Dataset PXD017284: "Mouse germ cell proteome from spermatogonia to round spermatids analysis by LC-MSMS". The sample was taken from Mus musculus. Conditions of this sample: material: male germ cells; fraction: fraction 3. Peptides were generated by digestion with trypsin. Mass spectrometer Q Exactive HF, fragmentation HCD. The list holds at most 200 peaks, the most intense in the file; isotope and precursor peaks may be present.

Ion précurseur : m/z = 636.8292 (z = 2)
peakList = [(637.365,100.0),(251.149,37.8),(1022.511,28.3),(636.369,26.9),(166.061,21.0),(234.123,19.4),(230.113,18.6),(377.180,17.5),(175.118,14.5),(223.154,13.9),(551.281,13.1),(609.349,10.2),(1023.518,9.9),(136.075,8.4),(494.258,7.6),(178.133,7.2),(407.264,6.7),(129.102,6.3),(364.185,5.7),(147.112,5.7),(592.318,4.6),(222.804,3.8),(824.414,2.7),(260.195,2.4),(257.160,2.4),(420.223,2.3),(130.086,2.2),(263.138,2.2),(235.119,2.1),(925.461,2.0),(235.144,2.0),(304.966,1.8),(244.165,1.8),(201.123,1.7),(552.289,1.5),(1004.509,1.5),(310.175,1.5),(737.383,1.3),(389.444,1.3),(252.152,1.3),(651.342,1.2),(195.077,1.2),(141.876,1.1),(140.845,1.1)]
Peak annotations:
m/z 129.102: y1-H2O
m/z 130.086: y1-NH3
m/z 136.075: imm(Y)
m/z 147.112: y1
m/z 223.154: a2
m/z 235.119: int. HP
m/z 251.149: b2
m/z 252.152: b2 iso1
m/z 310.175: y2
m/z 494.258: y4
m/z 551.281: y5
m/z 552.289: y5 iso1
m/z 737.383: y7
m/z 824.414: y8
m/z 925.461: y9
m/z 1004.509: y10-H2O
m/z 1022.511: y10
m/z 1023.518: y10 iso1
Top hit: LHPTSSVGPSYK (high, 99%)
Mods: none | Formula: C57H89N15O18 | Error: -5.6 ppm | Protein's organism: Mus musculus | Precursor neutral mass: 1271.644 Da | Residues whose order the peaks leave open: L1-H2, S6-V7, P9-S10